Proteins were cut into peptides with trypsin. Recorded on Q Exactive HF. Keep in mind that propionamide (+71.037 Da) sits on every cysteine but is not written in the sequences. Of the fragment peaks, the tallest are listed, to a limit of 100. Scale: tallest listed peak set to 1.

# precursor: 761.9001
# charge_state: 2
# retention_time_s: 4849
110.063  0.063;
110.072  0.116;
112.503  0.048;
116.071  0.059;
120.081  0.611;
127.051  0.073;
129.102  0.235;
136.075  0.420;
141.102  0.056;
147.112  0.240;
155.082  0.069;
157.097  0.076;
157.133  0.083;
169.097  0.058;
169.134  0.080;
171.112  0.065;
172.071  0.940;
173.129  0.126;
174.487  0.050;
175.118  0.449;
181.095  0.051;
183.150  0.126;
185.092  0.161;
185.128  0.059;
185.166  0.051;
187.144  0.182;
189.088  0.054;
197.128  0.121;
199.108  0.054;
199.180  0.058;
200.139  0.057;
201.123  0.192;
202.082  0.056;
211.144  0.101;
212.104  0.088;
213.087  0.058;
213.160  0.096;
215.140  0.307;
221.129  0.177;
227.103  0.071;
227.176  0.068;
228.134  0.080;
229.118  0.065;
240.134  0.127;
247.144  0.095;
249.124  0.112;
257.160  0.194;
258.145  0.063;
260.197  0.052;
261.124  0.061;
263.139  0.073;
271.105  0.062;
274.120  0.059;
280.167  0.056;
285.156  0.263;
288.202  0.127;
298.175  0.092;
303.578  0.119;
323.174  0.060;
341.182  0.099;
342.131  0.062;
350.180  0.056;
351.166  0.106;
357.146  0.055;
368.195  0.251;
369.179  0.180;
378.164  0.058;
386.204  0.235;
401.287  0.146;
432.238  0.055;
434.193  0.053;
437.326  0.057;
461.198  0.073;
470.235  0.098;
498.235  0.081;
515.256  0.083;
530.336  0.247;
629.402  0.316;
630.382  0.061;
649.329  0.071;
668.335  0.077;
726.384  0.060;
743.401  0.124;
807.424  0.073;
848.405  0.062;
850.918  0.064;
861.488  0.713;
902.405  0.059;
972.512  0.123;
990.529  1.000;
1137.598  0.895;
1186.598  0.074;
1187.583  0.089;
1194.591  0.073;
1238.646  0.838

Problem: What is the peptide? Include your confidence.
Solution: GNITFETMVEILR
Certainty: very strong

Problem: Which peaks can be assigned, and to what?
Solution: imm. F at 120.081, b2 at 172.071, y1 at 175.118, internal IT-CO at 187.144, internal IT-H2O at 197.128, internal IL-CO at 199.180, internal NI-CO at 200.139, internal VE-CO at 201.123, internal IT at 215.140, internal TF-CO at 221.129, internal IL at 227.176, internal NI at 228.134, internal VE at 229.118, internal TF at 249.124, a3 at 257.160, b3 at 285.156, y2 at 288.202, b4-H2O at 368.195, b4-NH3 at 369.179, internal TFE at 378.164, b4 at 386.204, y3 at 401.287, y5 at 629.402, y7 at 861.488, y8-H2O at 972.512, y8 at 990.529, y9 at 1137.598, y10 at 1238.646